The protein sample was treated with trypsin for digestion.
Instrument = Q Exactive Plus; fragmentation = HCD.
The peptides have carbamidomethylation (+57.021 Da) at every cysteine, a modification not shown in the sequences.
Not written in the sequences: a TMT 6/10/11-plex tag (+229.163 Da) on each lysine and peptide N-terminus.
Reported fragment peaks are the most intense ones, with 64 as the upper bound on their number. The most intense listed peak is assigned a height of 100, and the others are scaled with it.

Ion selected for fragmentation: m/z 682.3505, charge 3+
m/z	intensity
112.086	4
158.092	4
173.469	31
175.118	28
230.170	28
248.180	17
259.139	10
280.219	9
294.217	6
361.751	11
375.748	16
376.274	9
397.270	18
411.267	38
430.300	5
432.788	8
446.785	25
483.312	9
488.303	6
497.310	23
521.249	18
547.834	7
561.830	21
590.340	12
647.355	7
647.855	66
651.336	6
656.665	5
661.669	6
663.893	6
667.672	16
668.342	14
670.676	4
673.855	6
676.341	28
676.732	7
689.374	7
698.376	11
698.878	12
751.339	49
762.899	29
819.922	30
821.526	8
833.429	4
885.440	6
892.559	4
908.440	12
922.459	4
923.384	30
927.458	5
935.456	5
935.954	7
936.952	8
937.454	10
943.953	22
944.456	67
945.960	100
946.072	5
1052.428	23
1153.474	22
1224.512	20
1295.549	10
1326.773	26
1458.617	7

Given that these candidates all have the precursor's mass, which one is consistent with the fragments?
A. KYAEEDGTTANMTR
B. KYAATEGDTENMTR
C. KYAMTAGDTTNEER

The peptide is KYAATEGDTENMTR (B). Count the b and y ions that match: 13 for A, 23 for B and 9 for C.

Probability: 0.99
Fragment ions: 175.118 = y1 +R | 521.249 = y4 +NMT | 751.339 = y6 +TE | 923.384 = y8 +GD | 1052.428 = y9 +E | 1153.474 = y10 +T | 1224.512 = y11 +A | 1295.549 = y12 +A | 1458.617 = y13 +Y | 294.217 = b1²⁺ +K | 375.748 = b2²⁺ +Y | 821.526 = b3 +A | 411.267 = b3²⁺ | 892.559 = b4 +A | 446.785 = b4²⁺ | 497.310 = b5²⁺ +T | 561.830 = b6²⁺ +E | 590.340 = b7²⁺ +G | 647.855 = b8²⁺ +D | 698.376 = b9²⁺ +T | 762.899 = b10²⁺ +E | 819.922 = b11²⁺ +N | 885.440 = b12²⁺ +M | 158.092 = y1-NH3 | 259.139 = y2-NH3 | 488.303 = b5-H2O²⁺ | 689.374 = b9-H2O²⁺ | 927.458 = b13-NH3²⁺ | 676.341 = p-H2O³⁺ | 112.086 = immonium R-NH3 | 230.170 = cleaved tag | 698.878 = b9²⁺ M+1